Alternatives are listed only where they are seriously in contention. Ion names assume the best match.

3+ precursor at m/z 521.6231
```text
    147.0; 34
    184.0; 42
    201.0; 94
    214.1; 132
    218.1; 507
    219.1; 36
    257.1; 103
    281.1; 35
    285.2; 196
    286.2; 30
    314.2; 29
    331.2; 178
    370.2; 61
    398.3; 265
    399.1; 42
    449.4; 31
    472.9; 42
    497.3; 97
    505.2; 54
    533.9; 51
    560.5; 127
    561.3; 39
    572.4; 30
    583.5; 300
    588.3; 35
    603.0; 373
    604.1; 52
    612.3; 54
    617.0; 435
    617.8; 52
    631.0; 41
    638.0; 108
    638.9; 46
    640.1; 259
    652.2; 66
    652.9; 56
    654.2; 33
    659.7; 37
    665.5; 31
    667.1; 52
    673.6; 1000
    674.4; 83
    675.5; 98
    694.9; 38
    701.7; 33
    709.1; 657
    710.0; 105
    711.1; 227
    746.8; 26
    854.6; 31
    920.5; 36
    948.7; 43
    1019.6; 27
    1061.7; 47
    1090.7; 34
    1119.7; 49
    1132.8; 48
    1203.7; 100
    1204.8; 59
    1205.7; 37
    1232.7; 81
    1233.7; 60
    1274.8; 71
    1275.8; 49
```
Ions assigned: 147.0 = y1+, 201.0 = y2-NH3+, 214.1 = b3+, 218.1 = y2+, 257.1 = a4+, 285.2 = b4+, 314.2 = y3-NH3+, 331.2 = y3+, 370.2 = a5+, 398.3 = b5+, 399.1 = b5+ isotope, 497.3 = b6+, 533.9 = y9++, 560.5 = b11++, 572.4 = y5+, 583.5 = y10++, 612.3 = b7+, 617.0 = b12++, 640.1 = y11++, 673.6 = b13++, 675.5 = y12++, 709.1 = b14++, 711.1 = y13++, 854.6 = b9+, 1119.7 = b11+, 1232.7 = b12+, 1233.7 = b12+ isotope
First choice: AAAAIVDEIHQLLAQ
Probability: 99%
Explained intensity: 71%; Bond coverage: 12 of 14; Protein: Coenzyme A biosynthesis bifunctional protein CoaBC (coaBC, A0A9X5LV05); Position in protein: 395-409; Protein's organism: Cutibacterium granulosum; Precursor neutral mass: 1561.847 Da; Order taken from the database: E8-I9

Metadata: The sample under study is from Cutibacterium granulosum DSM 20700. Digestion was done with trypsin. For these measurements the instrument was Orbitrap Fusion Lumos and fragmentation was done by CID. MS2 resolution: low (0.5 m/z tolerance).